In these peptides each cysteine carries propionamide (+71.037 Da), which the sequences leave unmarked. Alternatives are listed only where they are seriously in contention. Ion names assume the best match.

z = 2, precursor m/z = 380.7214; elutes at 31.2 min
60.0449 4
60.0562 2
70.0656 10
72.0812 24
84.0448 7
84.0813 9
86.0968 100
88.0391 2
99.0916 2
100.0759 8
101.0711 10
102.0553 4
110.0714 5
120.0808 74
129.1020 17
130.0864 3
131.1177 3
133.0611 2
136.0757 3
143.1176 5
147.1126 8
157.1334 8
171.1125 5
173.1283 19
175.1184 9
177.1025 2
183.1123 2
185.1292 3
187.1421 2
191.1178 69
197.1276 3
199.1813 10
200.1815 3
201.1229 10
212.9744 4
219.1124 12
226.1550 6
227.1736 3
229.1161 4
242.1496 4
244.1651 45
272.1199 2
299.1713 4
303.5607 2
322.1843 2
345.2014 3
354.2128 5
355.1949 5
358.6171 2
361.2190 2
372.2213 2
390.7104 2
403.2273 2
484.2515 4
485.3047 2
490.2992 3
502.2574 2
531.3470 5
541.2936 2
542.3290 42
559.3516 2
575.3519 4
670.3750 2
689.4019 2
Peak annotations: 147.1126 y1, 244.1651 y2, 372.2213 y3, 485.3047 y4, 542.3290 y5, 689.4019 y6, 345.2014 y6 2+, 219.1124 b2, 129.1020 y1-H2O, 130.0864 y1-NH3, 226.1550 y2-H2O, 354.2128 y3-H2O, 355.1949 y3-NH3, 191.1178 a2, 143.1176 internal-GL-CO, 171.1125 internal-GL, 242.1496 internal-LQ, 299.1713 internal-GLQ, 70.0656 P immonium, 84.0448 Q-NH3 immonium, 84.0813 K-NH3 immonium, 86.0968 L/I immonium, 101.0711 Q immonium, 120.0808 F immonium
Putative IDs:
#1 AFGLQPK (confidence 0.99)
Mods: none
Elemental formula: C36H57N9O9
Matched intensity: 71%
Cleavages seen: 6 of 6
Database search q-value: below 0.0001
Protein match: Dysferlin (DYSF, A6QQP7)
Order not fixed by the main ion series: none

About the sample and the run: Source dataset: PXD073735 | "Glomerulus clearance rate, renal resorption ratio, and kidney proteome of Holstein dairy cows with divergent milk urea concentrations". Sample origin: Bos taurus. Sample details: strain: German Holstein; material: kidney cortex and medulla; medium: total mixed ration, 15% crude protein. Enzyme used for proteolysis: trypsin. MS instrument: Q Exactive HF.